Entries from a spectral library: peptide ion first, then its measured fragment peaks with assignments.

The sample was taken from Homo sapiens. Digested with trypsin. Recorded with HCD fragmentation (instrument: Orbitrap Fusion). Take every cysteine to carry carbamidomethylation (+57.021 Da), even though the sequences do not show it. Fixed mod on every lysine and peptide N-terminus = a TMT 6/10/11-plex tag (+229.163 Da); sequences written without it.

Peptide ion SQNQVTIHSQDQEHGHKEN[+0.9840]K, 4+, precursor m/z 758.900
110.071 34 imm. H
173.458 26
230.170 19 whole tag
288.669 12
299.061 21
344.183 10
376.275 24 y_1
393.719 8
435.237 16
444.243 17
491.301 10 y_2
543.801 8
544.302 10
557.836 8 y_5 2+
559.304 9 b_3
569.314 18 b_8 2+
585.852 8
586.347 27 y_6 2+
612.830 14 b_9 2+
620.348 8 y_3
632.662 14 y_12 3+
654.380 9
654.881 25 y_7 2+
672.677 8
678.015 14
678.345 43 y_13 3+
687.362 27 b_4
688.354 10
716.041 17 y_14 3+
726.427 24
726.927 27
734.373 12 b_11 2+
734.874 13 b_11 2+ iso1
749.723 12 y_15 3+
750.146 8
754.147 8
754.397 47 precursor-H2O 4+
754.647 84 precursor-NH3 4+
754.897 92 precursor-NH3 4+ iso1
774.921 9
783.425 22 y_9 2+
786.430 24 b_5
840.943 22 y_10 2+
862.922 12 b_13 2+
869.470 20 b_6-H2O
887.112 10
887.479 50 b_6
896.460 13 y_11-NH3 2+
904.970 25 y_11 2+
939.479 9 y_12-H2O 2+
939.984 12 y_12-H2O 2+ iso1
947.990 21
948.486 100 y_12 2+
953.150 8
958.822 19
959.154 56
982.556 11 b_7-H2O
1000.564 45 b_7
1008.510 10 y_13-NH3 2+
1016.518 10
1017.014 60 y_13 2+
1073.555 17 y_14 2+
1124.082 22 y_15 2+
1929.113 8
How sure: firm, 99%

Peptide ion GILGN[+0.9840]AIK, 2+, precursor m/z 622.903
110.071 3
120.081 2
136.076 4
159.092 2
173.150 3
173.461 5
176.160 2
227.103 2
230.170 33 whole tag
248.181 3
287.192 11 b_1
372.281 15 a_2
375.273 2
376.276 36 y_1
400.276 28 b_2
433.283 3
447.314 2
462.296 4
477.324 3
485.365 3 a_3
489.360 12 y_2
513.360 18 b_3
548.362 4
559.396 4
560.397 100 y_3
570.382 10 b_4
587.409 3
588.392 12
600.907 2
602.378 4
604.839 5
613.429 2
613.898 5 precursor-H2O 2+
617.620 2
617.869 2
629.420 5
658.399 2 y_4-NH3
661.383 2
661.879 2
675.424 12 y_4
684.405 3
685.409 92 b_5
718.403 3
718.904 5
732.446 23 y_5
754.421 2
756.447 15 b_6
774.457 5
776.789 4
777.121 4
777.451 6
841.537 2 a_7
845.531 19 y_6
865.562 3
869.530 10 b_7
887.541 3
958.614 3 y_7
1015.636 9
1069.655 2
1070.658 3
1072.661 3
1086.676 12
1087.674 32
1090.683 32
How sure: firm, 99%